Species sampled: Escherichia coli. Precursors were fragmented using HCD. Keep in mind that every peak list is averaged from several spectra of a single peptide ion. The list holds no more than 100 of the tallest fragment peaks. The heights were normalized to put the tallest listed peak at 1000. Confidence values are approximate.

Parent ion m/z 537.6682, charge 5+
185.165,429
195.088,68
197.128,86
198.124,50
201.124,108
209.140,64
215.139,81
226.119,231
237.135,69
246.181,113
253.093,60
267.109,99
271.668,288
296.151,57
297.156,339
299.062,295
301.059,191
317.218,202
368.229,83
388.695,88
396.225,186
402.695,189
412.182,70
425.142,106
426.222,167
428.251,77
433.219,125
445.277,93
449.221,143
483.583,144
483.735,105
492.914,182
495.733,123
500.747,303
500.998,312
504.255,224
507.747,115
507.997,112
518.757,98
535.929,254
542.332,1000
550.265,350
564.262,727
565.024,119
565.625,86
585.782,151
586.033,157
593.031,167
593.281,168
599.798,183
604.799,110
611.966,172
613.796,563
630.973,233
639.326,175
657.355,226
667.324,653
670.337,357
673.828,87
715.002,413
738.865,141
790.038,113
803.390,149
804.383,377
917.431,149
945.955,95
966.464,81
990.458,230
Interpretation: RFEAYHWHVIHEIDGHDPQAVK (0.99)
Modified residues: none
Formula: C123H174N36O33
Theoretical neutral mass: 2683.3044 Da
Bonds covered: 18 of 21
Source protein: Transketolase 2 (tktB, P33570)
Location: 203-224
Order not shown by the fragments: R1-E3, V21-K22
Ion assignments: 246.181 (y2), 317.218 (y3), 445.277 (y4), 542.332 (y5), 271.668 (y5++), 657.355 (y6), 426.222 (y8++), 966.464 (y9), 483.735 (y9++), 604.799 (y11++), 449.221 (y12+++), 565.625 (y15+++), 433.219 (b3), 504.255 (b4), 667.324 (b5), 804.383 (b6), 402.695 (b6++), 990.458 (b7), 495.733 (b7++), 564.262 (b8++), 613.796 (b9++), 670.337 (b10++), 738.865 (b11++), 492.914 (b11+++), 803.390 (b12++), 535.929 (b12+++), 611.966 (b14+++), 945.955 (b15++), 630.973 (b15+++), 715.002 (b17+++), 790.038 (b19+++), 428.251 (y4-NH3), 639.326 (a5), 195.088 (internal-GH), 198.124 (internal-PQ-CO), 209.140 (internal-HV-CO), 226.119 (internal-PQ), 237.135 (internal-HV), 253.093 (internal-HD), 267.109 (internal-HE), 297.156 (internal-PQA), 396.225 (internal-PQAV), 412.182 (internal-DPQA), 425.142 (internal-DGHD)